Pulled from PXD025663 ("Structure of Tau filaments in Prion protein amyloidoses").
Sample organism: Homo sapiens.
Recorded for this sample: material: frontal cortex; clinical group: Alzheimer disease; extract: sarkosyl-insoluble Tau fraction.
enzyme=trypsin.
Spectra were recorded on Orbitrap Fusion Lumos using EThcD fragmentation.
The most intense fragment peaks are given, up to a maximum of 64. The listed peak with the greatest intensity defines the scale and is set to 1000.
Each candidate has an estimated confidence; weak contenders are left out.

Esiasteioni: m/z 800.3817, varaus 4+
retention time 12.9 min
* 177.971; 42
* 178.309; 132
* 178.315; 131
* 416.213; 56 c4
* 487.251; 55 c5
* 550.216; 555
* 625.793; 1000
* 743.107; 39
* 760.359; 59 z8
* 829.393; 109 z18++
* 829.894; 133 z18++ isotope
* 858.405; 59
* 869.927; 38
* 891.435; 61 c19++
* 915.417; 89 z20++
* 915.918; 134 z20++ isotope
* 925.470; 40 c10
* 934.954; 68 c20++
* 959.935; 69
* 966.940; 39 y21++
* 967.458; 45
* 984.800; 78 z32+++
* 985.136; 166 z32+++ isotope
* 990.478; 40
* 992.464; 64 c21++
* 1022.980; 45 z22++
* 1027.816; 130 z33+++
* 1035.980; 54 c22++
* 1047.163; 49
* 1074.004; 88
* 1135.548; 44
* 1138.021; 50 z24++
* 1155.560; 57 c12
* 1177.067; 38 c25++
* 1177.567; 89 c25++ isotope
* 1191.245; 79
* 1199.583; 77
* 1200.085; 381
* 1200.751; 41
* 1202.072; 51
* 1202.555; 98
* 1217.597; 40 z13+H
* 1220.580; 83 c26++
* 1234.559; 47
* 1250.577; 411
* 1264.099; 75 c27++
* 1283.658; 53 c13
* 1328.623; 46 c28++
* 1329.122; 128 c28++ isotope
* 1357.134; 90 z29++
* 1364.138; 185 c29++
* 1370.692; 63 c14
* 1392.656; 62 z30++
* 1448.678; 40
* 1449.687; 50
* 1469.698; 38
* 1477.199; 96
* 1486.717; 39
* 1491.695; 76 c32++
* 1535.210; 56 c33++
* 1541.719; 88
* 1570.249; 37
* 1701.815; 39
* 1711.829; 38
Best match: TEAPAAPAAQETKSDGAPASDSKPGSSEAAPSSK
Assignment confidence: 99%
Monoisotopic mass: 3197.4960 Da
Precursor error: +0.5 ppm
Intensity explained: 39%
Bond coverage: 20 of 33
From protein: Brain acid soluble protein 1 (BASP1, P80723)
Location: 151-184
Species: Homo sapiens
Precursor neutral mass: 3197.498 Da